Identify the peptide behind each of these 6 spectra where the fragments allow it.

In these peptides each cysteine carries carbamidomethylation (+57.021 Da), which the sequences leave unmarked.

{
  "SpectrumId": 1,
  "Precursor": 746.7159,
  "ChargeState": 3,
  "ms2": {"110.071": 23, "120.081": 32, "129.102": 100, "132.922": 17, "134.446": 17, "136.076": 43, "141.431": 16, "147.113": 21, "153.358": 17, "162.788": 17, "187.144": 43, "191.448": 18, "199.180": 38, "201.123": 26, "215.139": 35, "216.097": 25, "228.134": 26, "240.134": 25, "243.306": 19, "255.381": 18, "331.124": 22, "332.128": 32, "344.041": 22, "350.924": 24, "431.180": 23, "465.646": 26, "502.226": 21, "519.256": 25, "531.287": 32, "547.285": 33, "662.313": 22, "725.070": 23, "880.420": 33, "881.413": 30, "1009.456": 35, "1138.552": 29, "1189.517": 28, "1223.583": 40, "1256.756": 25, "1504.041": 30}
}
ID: unidentified

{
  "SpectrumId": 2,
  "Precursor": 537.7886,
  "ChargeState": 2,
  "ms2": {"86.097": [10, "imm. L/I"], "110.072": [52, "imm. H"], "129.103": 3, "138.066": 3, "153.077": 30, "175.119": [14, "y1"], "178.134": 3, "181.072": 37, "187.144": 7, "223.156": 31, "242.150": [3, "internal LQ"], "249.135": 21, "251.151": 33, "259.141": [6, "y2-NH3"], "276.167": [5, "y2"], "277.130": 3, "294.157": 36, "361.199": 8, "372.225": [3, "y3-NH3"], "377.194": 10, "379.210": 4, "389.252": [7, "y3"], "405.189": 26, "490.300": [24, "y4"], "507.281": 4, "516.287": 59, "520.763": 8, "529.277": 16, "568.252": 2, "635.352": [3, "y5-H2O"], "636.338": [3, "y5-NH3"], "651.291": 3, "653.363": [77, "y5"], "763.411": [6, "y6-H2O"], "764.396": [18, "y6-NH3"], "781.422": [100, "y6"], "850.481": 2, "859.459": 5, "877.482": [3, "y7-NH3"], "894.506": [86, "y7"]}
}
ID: (ac)-HLQYTLTR via the M+1 peak
Probability correct: 90%

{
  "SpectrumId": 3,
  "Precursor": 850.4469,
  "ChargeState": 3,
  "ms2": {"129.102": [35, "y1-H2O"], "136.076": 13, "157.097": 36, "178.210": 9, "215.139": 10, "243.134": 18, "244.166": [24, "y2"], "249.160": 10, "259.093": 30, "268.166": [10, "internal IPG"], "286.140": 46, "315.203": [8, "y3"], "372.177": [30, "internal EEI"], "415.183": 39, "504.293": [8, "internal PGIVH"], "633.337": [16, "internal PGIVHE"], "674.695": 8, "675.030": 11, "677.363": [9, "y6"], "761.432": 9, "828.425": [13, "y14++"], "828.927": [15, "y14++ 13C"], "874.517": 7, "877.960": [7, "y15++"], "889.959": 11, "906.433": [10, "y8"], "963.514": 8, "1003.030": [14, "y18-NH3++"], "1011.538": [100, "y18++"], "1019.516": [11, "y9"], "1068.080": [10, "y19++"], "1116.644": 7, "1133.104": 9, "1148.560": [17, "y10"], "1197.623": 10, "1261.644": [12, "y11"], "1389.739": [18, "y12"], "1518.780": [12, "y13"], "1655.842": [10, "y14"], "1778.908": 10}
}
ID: (ac)-LEEIPGIVHEKIEINDFTNAPK via the M+1 peak
Probability correct: 99%

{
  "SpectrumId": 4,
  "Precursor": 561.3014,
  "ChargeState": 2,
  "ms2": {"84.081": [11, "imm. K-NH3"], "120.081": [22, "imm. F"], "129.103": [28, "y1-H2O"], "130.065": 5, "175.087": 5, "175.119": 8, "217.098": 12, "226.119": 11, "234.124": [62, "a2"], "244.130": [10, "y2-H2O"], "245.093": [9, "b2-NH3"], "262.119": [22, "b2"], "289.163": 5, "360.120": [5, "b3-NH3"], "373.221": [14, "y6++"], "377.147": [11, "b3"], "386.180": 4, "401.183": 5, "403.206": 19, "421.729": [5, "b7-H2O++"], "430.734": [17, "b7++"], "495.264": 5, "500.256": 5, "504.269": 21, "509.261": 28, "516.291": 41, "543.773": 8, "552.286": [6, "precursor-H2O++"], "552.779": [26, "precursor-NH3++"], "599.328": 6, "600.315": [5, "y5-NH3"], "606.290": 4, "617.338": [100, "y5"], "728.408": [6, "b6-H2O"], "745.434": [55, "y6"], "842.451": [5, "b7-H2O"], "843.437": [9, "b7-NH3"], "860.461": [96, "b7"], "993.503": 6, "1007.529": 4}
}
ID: FNN(deam)KKLNDK
Probability correct: 95%

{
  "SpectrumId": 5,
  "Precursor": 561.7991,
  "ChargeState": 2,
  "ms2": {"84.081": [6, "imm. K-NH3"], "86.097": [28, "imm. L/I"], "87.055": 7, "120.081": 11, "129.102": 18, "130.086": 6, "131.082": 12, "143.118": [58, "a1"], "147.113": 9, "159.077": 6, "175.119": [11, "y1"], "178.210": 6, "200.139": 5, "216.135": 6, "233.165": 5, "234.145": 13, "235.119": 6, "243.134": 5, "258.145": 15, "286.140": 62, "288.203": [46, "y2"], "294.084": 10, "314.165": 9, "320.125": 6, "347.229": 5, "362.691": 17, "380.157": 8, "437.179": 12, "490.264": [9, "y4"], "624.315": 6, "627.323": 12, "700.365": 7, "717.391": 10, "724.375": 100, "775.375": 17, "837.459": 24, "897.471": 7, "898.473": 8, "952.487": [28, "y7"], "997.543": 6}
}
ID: (ac)-KYWLSN(deam)IR
Probability correct: 99%

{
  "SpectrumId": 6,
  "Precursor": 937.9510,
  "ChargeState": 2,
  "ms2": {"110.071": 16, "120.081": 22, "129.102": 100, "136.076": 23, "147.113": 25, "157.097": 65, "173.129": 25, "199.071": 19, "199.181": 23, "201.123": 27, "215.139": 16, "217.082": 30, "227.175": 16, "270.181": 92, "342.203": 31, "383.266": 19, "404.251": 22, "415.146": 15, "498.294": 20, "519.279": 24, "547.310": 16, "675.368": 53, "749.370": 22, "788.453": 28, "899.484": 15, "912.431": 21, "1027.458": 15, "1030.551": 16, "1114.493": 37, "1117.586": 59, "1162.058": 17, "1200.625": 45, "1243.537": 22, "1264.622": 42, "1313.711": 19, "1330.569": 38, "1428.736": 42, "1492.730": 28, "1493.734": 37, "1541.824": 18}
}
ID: none found

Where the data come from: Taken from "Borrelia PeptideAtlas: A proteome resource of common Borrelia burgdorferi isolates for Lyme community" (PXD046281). The sample under study is from Borreliella burgdorferi.